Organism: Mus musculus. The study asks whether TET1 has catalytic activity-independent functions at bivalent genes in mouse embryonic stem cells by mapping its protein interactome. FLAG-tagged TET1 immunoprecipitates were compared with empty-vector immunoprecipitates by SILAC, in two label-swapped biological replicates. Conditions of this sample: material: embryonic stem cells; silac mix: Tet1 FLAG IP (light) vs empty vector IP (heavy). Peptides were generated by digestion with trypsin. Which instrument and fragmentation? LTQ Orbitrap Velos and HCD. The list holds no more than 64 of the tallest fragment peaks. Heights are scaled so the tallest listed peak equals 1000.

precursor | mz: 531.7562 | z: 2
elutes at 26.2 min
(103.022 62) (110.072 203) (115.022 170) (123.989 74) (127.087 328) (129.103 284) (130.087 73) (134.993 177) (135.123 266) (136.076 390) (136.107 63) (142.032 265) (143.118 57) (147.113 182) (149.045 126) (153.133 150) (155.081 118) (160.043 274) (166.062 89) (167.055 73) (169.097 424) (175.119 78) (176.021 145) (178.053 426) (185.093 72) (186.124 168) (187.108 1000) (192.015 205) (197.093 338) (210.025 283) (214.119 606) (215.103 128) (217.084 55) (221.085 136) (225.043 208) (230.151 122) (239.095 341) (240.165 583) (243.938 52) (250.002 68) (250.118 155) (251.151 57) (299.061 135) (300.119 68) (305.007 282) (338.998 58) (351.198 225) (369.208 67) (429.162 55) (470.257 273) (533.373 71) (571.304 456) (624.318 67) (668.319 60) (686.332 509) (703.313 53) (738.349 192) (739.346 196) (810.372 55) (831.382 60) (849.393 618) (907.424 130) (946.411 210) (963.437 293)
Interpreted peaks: 135.123: y1-H2O, 136.076: Y immonium, 136.107: y1-NH3, 153.133: y1, 186.124: a2, 197.093: b2-NH3, 214.119: b2, 240.165: y2, 351.198: y3-H2O, 369.208: y3, 470.257: y4, 571.304: y5, 668.319: y6-H2O, 686.332: y6, 831.382: y7-H2O, 849.393: y7, 946.411: y8-NH3, 963.437: y8
Peptide: VNYDTTESK(+6) (confidence 0.99)
Chemical formula: C38[13C]6H69N11O19 | Precursor error: +0.6 ppm | Bond coverage: 8 of 8 | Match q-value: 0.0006 | Protein: U1 small nuclear ribonucleoprotein 70 kDa (Snrnp70, Q62376) | Position in protein: 110-118 | Protein's organism: Mus musculus | Precursor neutral mass: 1061.498 Da